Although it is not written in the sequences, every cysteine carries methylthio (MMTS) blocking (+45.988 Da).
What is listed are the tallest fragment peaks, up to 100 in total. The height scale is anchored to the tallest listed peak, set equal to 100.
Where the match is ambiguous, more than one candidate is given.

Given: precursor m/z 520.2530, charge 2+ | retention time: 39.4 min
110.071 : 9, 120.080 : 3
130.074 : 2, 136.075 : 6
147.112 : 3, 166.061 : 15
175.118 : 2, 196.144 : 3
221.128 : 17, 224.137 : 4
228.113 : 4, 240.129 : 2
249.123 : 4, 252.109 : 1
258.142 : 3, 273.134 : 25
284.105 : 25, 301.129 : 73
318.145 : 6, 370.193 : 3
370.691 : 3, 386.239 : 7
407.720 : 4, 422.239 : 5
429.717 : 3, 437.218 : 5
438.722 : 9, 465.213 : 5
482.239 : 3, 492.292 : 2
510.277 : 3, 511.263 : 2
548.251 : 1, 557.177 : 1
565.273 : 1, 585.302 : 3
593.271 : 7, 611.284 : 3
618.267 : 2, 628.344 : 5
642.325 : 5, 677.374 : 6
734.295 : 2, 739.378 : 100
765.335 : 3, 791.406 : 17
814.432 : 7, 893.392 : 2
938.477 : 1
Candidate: YHPGYFQK
Conf.: 99%
Competing matches: none found
PTMs: none | Molecular formula: C51H66N12O12 | Precursor error: -0.8 ppm | Explained intensity: 63% | Bonds covered: 7 of 7 | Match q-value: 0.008 | Measured neutral mass: 1038.491 Da | Order taken from the database: none
Assigned peaks: 110.071 imm H; 120.080 imm F; 136.075 imm Y; 147.112 y1; 258.142 y2-NH3; 273.134 a2; 301.129 b2; 318.145 internal PGY; 370.193 y6++; 422.239 y3; 438.722 y7++; 465.213 internal PGYF; 585.302 y4; 593.271 internal PGYFQ; 618.267 b5; 642.325 y5; 739.378 y6; 765.335 b6; 893.392 b7

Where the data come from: The proteins underwent trypsin digestion. Note that the instrument was LTQ Orbitrap Elite.